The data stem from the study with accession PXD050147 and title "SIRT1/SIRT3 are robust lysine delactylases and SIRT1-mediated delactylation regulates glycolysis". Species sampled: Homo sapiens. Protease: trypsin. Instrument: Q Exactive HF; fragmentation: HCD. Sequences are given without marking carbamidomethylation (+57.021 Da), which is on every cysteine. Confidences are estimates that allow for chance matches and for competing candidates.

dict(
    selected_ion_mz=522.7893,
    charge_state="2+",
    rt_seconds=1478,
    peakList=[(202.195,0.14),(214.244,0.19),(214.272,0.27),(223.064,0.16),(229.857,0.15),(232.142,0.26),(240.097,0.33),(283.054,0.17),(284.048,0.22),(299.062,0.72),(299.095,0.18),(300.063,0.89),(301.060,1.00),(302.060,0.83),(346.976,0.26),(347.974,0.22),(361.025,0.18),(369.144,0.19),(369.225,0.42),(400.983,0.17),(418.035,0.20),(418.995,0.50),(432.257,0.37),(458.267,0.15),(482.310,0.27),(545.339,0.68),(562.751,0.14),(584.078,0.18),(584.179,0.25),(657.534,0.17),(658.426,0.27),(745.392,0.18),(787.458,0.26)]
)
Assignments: y2 (232.142); y3 (432.257); y4 (545.339); y5 (658.426); y6 (787.458); y7++ (458.267); b2-H2O (240.097); b3-H2O (369.144)
Proposed peptides:
1. EQEILK[+72.0211]GR (more likely than not)
2. EQELLREK (less likely)
Measured neutral mass: 1043.564 Da